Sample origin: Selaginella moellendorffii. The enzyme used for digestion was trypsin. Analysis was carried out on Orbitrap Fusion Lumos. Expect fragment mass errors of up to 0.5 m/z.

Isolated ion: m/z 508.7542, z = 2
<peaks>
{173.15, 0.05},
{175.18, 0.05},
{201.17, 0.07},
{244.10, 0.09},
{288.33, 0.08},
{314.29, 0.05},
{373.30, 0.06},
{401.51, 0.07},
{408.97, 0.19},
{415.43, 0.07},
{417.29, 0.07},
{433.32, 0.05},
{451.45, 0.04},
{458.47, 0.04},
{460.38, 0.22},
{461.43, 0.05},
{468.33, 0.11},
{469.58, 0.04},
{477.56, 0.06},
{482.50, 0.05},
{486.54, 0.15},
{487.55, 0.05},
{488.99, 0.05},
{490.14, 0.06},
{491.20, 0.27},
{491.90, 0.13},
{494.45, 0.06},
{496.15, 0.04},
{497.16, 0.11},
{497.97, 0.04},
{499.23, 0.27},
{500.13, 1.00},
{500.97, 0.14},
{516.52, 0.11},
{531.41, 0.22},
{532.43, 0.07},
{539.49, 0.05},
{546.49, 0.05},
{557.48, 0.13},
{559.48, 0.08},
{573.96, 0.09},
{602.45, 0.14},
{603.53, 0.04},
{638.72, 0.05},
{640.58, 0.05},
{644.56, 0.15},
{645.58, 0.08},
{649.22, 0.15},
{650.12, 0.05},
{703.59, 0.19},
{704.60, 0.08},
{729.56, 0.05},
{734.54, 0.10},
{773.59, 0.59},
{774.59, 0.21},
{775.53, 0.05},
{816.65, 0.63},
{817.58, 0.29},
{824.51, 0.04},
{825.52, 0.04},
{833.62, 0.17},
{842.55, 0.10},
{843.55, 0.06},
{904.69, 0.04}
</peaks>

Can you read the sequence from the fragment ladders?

The precursor sits at m/z 508.7542 with charge 2+, so the neutral mass is 1015.494 Da.

The y series goes from the C-terminus, and its starting value is water plus a proton (19.018):
y1 175.18: +156.16 = R
y2 288.33: +113.15 = L/I
y3 401.51: +113.18 = L/I
y4 516.52: +115.01 = D
y5 644.56: +128.04 = K/Q
y6 773.59: +129.03 = E
Subtract the last y ion from the whole peptide (MH+): 242.91 = possibly D + K/Q, or E + N, or G + W, or R + S (order not shown)

Beginning at a proton (1.007), read the b ions from the N-terminus:
b2 244.10: +243.09 = possibly D + K/Q, or E + N, or G + W, or R + S (order not shown)
b3 373.30: +129.20 = E
b ion 729.56: +356.26 = an unassigned stretch
b ion 842.55: +112.99 = L/I
Taking water and the last b ion from MH+ leaves 155.94 = R

These steps get as far as <gap 243.09>E(K/Q)DLLR, leaving the gaps open. Each L may be isoleucine.

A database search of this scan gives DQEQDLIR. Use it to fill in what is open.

DQ weighs 243.086, for the gap of 243.09.
Whole peptide: calculated 1015.493 Da, measured 1015.494.

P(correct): 99%
Annotated peaks: 175.18 is y1, 244.10 is b2, 288.33 is y2, 373.30 is b3, 401.51 is y3, 451.45 is y7++, 500.13 is precursor-H2O++, 516.52 is y4, 644.56 is y5, 645.58 is y5 M+1, 729.56 is b6, 773.59 is y6, 774.59 is y6 M+1, 824.51 is b7-H2O, 842.55 is b7, 843.55 is b7 M+1